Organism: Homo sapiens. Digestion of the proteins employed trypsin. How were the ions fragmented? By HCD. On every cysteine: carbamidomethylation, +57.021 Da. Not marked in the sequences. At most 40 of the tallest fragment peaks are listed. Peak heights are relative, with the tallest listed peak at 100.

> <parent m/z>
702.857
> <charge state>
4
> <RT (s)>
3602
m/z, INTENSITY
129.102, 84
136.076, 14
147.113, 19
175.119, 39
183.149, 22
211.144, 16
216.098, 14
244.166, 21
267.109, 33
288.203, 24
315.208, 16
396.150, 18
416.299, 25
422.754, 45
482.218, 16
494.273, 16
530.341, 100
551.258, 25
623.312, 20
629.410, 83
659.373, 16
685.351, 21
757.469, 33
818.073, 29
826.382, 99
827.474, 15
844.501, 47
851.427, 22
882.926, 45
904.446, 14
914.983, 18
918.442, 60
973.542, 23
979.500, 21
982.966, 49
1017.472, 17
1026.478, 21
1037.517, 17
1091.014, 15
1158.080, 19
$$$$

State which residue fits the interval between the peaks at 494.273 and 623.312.
Difference 129.039, in line with glutamate (E) (residue mass 129.043).

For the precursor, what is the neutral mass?
2807.399 Da [(m/z − 1.00728) × 4].

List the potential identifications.
1. KVQ(deam)HELDEAEERADIAESQVNKLR: 0.99

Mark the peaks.
- 175.119: y(1)
- 211.144: b(2)-NH3
- 216.098: internal SQ
- 267.109: internal Q(deam)H
- 288.203: y(2)
- 315.208: y(5)++
- 396.150: internal Q(deam)HE
- 416.299: y(3)
- 422.754: y(7)++
- 494.273: b(4)
- 530.341: y(4)
- 551.258: b(14)+++
- 623.312: b(5)
- 629.410: y(5)
- 757.469: y(6)
- 818.073: y(21)+++
- 826.382: b(14)++
- 827.474: y(7)-NH3
- 844.501: y(7)
- 851.427: b(7)
- 882.926: b(15)++
- 914.983: y(16)++
- 918.442: b(16)++
- 973.542: y(8)
- 979.500: y(17)++
- 982.966: b(17)++
- 1017.472: b(18)-H2O++
- 1026.478: b(18)++
- 1158.080: y(20)++